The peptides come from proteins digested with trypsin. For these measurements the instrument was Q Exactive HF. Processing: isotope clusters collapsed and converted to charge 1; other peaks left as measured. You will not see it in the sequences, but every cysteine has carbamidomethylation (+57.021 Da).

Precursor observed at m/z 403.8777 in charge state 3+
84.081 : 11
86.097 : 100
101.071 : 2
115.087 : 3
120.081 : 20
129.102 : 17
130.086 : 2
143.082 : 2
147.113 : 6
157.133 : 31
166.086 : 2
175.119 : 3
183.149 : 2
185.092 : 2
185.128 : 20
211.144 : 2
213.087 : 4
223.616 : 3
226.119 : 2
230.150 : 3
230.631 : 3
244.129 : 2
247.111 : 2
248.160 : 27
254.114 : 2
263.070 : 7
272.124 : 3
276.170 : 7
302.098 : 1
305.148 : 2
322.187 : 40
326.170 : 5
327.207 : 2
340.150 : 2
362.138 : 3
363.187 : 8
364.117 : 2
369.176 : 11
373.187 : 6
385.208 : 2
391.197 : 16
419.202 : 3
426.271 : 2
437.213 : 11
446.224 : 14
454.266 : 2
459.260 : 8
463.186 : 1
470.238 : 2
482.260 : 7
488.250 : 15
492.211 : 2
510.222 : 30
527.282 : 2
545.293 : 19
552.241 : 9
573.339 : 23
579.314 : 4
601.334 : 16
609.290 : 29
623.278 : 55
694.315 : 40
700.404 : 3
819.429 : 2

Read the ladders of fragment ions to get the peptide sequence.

Charge 3+ and m/z 403.8777 put the neutral mass of the precursor at 1208.611 Da.

y series, C-terminal end first, starting from the mass of water plus a proton (19.018):
y1 147.113: +128.095 = K
y2 248.160: +101.047 = T
y3 363.187: +115.027 = D
y4 510.222: +147.035 = M(+15.99)
y5 609.290: +99.068 = V
y7 819.429: +210.139 = possibly L/I + P
MH+ - last y ion: 390.19 = residues left unassigned

b ladder, starting at 1.007 for a proton, read from the N-terminus:
b2 276.170: +275.163 = possibly F + K
b3 391.197: +115.027 = D
b4 488.250: +97.053 = P
b5 601.334: +113.084 = L/I
b6 700.404: +99.070 = V

Putting the steps together: [gap 275.163]DPLVM(ox)DTK. This is not a full sequence. Read L as L or I.

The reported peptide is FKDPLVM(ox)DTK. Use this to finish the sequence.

The gap of 275.163 is FK, calculated 275.163.
Calculated mass 1208.611 Da; observed 1208.611 Da.

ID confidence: secure, 99%
What each peak is:
immonium L/I	86.10
y4	510.22
y5	609.29
y2	248.16
a5	573.34
immonium F	120.08
y5-CH4SO	545.29
y1-H2O	129.10
b3	391.20
b5	601.33
b4	488.25
y4-CH4SO	446.22
immonium K-NH3	84.08
y3	363.19
M(ox)D internal	263.07
b2	276.17
y1	147.11
b3-H2O	373.19
DPL internal	326.17
DP internal	213.09
VM(ox)D internal	362.14
y2-H2O	230.15
b6	700.40
y1-NH3	130.09
M(ox)DT internal	364.12
KDPL internal	454.27
y4-H2O	492.21
PL internal	211.14
b4-H2O	470.24
KD internal	244.13
DP-CO internal	185.09
VM(ox) internal	247.11
y7	819.43
PL-CO internal	183.15
y5^2	305.15
VM(ox)DT internal	463.19